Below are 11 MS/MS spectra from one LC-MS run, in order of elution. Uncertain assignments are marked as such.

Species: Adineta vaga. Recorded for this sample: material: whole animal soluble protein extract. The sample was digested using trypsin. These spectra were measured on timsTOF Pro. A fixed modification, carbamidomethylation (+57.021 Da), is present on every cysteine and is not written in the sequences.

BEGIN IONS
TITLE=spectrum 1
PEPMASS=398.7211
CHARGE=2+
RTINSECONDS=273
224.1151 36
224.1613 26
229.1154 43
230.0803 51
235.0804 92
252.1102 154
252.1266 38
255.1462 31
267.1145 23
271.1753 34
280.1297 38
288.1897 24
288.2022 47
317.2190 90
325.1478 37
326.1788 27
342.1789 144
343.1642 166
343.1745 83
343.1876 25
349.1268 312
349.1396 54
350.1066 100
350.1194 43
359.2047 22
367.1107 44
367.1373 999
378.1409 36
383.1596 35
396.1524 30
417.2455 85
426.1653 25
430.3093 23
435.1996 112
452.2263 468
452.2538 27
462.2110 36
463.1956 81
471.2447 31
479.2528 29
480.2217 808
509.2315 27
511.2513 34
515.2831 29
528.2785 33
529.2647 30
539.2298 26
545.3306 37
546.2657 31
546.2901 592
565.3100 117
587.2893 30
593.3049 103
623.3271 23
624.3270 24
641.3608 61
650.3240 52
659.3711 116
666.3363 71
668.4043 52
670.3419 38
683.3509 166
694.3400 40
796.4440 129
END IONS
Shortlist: {"HNDLIGK": 0.90}
Calculated monoisotopic mass: 795.4239 Da; Share of listed intensity explained: 59%; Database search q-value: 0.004
Annotated peaks: 317.2190 y3, 545.3306 y5, 659.3711 y6, 252.1102 b2, 367.1373 b3, 480.2217 b4, 593.3049 b5, 650.3240 b6, 641.3608 y6-18, 235.0804 b2-17, 349.1268 b3-18, 350.1066 b3-17, 462.2110 b4-18, 463.1956 b4-17, 224.1151 a2, 452.2263 a4, 565.3100 a5, 343.1642 internal-NDL

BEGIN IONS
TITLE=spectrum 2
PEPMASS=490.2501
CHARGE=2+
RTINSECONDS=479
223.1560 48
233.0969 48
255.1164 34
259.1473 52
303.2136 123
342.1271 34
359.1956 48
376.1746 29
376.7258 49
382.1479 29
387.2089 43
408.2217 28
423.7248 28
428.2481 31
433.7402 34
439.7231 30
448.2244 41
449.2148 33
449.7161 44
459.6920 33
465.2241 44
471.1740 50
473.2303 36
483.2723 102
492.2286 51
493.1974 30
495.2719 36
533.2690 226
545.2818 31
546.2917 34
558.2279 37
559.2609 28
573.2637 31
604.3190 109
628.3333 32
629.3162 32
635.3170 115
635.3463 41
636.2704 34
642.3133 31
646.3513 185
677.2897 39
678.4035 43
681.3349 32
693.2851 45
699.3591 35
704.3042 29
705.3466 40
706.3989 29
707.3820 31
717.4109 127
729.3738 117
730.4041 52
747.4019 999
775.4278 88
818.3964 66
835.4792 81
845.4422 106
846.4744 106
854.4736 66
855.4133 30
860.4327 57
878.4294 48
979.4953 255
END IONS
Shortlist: {"TMTLDDKR": 0.80}
Annotated peaks: 303.2136 y2, 533.2690 y4, 646.3513 y5, 747.4019 y6, 878.4294 y7, 439.7231 y7^2, 233.0969 b2, 677.2897 b6, 628.3333 y5-18, 629.3162 y5-17, 860.4327 y7-18, 979.4953 precursor

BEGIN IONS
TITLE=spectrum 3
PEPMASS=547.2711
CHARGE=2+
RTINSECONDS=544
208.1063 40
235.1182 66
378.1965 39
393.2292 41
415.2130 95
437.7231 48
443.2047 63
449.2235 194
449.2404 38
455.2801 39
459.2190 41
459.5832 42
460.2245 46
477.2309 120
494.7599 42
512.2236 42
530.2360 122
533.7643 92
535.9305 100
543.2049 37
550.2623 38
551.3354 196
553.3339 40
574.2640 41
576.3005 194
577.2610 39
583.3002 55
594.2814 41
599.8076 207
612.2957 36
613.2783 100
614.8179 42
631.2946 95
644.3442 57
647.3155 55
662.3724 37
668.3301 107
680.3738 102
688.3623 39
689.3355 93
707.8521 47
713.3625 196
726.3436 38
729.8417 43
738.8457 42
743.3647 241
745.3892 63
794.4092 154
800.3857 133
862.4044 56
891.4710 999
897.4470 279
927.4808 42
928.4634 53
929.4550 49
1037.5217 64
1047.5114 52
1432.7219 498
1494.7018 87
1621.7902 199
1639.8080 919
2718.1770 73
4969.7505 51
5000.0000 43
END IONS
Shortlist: {"SDPNEPHIGK": 0.75}
Annotated peaks: 551.3354 y5, 680.3738 y6, 794.4092 y7, 891.4710 y8, 543.2049 b5, 437.7231 y8-17^2

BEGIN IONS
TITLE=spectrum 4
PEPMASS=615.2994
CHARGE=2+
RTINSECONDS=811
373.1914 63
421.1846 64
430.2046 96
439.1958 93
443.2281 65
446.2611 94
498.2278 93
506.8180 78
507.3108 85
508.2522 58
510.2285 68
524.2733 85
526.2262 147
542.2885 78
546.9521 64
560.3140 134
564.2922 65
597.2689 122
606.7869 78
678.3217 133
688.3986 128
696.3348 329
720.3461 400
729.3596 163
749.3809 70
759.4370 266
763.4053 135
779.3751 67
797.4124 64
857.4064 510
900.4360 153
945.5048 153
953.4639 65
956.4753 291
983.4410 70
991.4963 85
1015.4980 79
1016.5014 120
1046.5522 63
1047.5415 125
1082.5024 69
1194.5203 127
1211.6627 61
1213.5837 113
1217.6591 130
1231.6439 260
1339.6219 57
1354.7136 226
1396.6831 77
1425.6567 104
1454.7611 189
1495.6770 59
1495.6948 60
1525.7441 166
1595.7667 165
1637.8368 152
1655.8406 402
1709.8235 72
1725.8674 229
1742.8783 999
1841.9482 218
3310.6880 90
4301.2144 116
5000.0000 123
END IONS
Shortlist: {"CLVHCAAGVSR": 0.90}
Calculated monoisotopic mass: 1228.5805 Da; Share of listed intensity explained: 16%; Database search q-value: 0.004
Annotated peaks: 560.3140 y6, 720.3461 y7, 857.4064 y8, 956.4753 y9, 373.1914 b3, 606.7869 precursor-17^2
Probable second peptide in the scan: VSEATHAVTGEANKEVAK, charge 3, m/z 614.32; its peaks: 446.2611 y4, 688.3986 y6, 696.3348 b7, 759.4370 y7, 945.5048 y9, 1046.5522 y10, 1454.7611 y14

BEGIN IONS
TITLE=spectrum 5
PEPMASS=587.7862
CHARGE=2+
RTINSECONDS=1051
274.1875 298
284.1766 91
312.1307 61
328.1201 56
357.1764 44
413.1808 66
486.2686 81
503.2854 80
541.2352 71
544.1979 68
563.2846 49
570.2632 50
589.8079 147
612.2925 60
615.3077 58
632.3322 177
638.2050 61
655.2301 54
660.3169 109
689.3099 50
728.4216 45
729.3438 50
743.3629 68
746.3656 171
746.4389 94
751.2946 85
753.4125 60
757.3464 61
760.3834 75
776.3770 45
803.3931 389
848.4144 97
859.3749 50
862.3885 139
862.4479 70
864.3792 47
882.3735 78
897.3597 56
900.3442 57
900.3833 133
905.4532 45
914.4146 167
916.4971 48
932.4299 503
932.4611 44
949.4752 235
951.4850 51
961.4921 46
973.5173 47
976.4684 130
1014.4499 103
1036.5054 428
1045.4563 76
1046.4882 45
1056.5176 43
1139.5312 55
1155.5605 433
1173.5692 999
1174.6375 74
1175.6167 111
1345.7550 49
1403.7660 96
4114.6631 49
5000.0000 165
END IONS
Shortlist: {"ELEGNENEIK": 0.98}
Calculated monoisotopic mass: 1173.5513 Da; Share of listed intensity explained: 22%; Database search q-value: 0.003
Annotated peaks: 503.2854 y4, 632.3322 y5, 746.3656 y6, 803.3931 y7, 932.4299 y8, 615.3077 y5-17, 729.3438 y6-17, 914.4146 y8-18, 897.3597 b8-18, 357.1764 internal-NEI

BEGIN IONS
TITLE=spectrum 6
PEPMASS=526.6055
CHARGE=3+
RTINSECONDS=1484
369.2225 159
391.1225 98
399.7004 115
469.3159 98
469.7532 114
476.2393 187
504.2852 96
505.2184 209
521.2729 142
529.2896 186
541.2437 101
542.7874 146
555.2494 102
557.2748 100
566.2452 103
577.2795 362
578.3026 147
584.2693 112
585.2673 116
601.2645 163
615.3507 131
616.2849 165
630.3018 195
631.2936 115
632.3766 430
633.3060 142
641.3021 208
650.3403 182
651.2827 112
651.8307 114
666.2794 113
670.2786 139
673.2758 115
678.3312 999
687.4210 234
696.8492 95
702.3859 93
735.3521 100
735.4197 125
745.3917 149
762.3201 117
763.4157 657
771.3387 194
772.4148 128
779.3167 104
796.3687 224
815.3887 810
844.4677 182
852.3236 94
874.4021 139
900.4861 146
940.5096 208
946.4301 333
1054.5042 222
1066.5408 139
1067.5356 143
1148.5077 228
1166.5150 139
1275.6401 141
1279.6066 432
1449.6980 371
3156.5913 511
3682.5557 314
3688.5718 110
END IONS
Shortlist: {"KGIIAYM[+15.9949]HTAAEEK": 0.55}
Annotated peaks: 476.2393 y4, 1166.5150 y10, 1279.6066 y11, 696.8492 y12^2, 1449.6980 y13, 651.8307 b12^2, 630.3018 y6-18, 631.2936 y6-17, 1148.5077 y10-18, 542.7874 b10-18^2, 578.3026 b11-18^2

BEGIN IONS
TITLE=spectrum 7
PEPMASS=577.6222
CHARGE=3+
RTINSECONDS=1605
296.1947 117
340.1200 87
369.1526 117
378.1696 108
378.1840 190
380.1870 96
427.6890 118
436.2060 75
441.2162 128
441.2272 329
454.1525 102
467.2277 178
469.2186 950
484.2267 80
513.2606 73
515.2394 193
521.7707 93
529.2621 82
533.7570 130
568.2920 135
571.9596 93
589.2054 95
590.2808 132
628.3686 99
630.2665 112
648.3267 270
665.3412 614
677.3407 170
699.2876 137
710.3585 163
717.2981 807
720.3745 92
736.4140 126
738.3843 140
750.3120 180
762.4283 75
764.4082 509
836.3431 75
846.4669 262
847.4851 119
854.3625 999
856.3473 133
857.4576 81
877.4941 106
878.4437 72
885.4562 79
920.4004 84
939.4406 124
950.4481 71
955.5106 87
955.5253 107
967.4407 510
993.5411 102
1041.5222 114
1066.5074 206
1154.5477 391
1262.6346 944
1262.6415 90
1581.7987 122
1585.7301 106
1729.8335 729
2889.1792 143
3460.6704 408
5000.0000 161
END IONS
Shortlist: {"FGFCDLNIVELFEK": 0.60}
Annotated peaks: 665.3412 y5, 764.4082 y6, 877.4941 y7, 854.3625 b7, 967.4407 b8, 1066.5074 b9, 648.3267 y5-17, 836.3431 b7-18, 939.4406 a8

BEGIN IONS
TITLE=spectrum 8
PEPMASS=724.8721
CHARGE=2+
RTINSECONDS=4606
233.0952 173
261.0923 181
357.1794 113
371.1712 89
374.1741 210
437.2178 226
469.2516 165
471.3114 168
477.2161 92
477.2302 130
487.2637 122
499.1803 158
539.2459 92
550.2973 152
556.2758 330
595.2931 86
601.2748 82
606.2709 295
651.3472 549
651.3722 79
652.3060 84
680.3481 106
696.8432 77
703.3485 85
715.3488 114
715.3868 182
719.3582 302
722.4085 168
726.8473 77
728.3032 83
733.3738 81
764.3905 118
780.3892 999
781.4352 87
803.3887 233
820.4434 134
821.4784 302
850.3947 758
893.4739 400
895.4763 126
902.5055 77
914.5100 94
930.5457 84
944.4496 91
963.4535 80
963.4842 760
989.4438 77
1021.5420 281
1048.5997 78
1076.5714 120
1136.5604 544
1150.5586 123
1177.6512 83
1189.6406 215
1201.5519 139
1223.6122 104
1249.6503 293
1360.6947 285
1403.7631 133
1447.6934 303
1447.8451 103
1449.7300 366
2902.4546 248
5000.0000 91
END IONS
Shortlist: {"AQLDQLETLFDR": 0.99}
Calculated monoisotopic mass: 1447.7307 Da; Share of listed intensity explained: 34%; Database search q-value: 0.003
Annotated peaks: 437.2178 y3, 550.2973 y4, 651.3472 y5, 780.3892 y6, 893.4739 y7, 1021.5420 y8, 1136.5604 y9, 1249.6503 y10, 556.2758 b5, 1360.6947 y11-17, 680.3481 y11-18^2, 539.2459 b5-17, 357.1794 internal-QLD

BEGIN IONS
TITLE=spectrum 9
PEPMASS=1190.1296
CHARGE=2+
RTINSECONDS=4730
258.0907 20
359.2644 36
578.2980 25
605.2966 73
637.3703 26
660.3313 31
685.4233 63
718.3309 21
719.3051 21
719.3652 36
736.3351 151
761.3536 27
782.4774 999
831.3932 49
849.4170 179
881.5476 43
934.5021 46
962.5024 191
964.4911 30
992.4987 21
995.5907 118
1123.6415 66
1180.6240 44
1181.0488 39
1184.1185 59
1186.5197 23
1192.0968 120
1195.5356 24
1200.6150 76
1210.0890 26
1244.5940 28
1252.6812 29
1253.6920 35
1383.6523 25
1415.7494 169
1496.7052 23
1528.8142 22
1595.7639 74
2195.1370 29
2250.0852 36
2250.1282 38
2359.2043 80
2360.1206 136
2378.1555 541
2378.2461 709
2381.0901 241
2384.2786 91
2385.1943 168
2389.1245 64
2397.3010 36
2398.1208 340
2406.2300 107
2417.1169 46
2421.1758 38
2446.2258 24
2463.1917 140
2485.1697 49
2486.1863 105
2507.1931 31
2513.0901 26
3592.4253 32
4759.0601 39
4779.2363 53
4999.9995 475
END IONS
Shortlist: {"LAQEYM[+15.9949]LVYEQNVPPTQLVK": 0.70, "LGQEYM[+15.9949]LIYEQNVPPTQLVK": 0.20}
Different peptides fit this precursor.
Annotated peaks for the first candidate: 359.2644 y3, 685.4233 y6, 782.4774 y7, 881.5476 y8, 995.5907 y9, 1123.6415 y10, 1252.6812 y11, 1415.7494 y12, 2195.1370 y18, 605.2966 b5, 964.4911 b8, 1253.6920 y11 M+1

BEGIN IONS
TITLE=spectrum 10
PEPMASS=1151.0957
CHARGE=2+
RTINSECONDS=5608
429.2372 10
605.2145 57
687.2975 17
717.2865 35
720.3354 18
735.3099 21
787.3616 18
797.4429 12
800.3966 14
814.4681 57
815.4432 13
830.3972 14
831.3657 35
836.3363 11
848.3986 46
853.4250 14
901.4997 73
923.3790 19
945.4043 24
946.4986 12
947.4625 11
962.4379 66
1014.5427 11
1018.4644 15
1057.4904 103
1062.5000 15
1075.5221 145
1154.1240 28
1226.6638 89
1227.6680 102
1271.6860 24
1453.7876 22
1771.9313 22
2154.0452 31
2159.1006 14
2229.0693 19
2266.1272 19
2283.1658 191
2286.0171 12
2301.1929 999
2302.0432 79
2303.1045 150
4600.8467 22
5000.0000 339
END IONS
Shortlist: {"QFACDLLNIPDISPETLNLK": 0.90}
Calculated monoisotopic mass: 2300.1722 Da; Share of listed intensity explained: 56%; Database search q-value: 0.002
Annotated peaks: 814.4681 y7, 901.4997 y8, 1226.6638 y11, 1453.7876 y13, 735.3099 b6, 848.3986 b7, 962.4379 b8, 1075.5221 b9, 797.4429 y7-17, 831.3657 b7-17, 945.4043 b8-17, 2301.1929 precursor, 1227.6680 y11 M+1

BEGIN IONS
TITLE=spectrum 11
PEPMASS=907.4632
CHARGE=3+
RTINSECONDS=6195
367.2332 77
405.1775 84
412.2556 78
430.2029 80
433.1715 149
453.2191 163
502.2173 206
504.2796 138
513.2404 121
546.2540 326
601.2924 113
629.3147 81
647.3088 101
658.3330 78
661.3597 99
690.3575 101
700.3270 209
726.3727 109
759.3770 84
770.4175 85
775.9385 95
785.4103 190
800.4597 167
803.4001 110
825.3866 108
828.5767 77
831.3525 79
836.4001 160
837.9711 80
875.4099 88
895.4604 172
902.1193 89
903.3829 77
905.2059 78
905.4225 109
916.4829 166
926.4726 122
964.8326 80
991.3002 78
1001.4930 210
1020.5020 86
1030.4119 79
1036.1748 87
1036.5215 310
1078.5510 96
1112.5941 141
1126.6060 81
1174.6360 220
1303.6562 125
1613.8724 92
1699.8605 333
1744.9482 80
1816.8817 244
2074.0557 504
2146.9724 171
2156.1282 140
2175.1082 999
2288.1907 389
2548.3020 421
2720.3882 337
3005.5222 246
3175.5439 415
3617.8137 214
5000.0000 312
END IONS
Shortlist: {"DGPYITAEEAVAIYTTVVHWLESR": 0.90}
Calculated monoisotopic mass: 2719.3493 Da; Share of listed intensity explained: 34%; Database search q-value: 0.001
Annotated peaks: 504.2796 y4, 690.3575 y5, 926.4726 y7, 1126.6060 y9, 1744.9482 y15, 2074.0557 y18, 2175.1082 y19, 2288.1907 y20, 2548.3020 y22, 433.1715 b4, 546.2540 b5, 647.3088 b6, 700.3270 b7-18, 405.1775 a4